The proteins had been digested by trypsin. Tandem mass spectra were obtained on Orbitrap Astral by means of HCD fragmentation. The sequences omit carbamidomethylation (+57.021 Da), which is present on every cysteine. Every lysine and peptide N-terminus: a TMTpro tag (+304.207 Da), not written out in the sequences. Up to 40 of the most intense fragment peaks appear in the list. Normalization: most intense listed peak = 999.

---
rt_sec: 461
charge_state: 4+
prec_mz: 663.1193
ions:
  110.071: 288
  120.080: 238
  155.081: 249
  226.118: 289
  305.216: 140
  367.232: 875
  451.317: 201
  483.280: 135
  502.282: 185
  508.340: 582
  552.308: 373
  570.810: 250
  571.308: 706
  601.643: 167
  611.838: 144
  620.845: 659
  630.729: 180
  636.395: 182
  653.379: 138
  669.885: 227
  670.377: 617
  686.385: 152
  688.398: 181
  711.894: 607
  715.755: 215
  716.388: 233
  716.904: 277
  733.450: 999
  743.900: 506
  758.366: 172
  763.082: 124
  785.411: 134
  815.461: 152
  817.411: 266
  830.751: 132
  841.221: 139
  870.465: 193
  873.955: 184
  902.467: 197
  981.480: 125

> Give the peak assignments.
733.45 is y5; 367.23 is y5^2; 571.31 is b4^2; 620.85 is b5^2; 670.38 is b6^2; 508.34 is y2; 743.90 is b7^2; 226.12 is int. PGA; 817.41 is b8^2; 155.08 is int. PG; 451.32 is y1; 902.47 is b10^2; 873.96 is b9^2; 636.40 is y4; 611.84 is b5-H2O^2

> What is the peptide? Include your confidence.
1. KDCEVVM(ox)M(ox)IGLPGAGK | 99%

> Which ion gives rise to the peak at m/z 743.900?
It is b7^2 at m/z 743.900: the first 7 residues (KDCEVVM), charge 2+.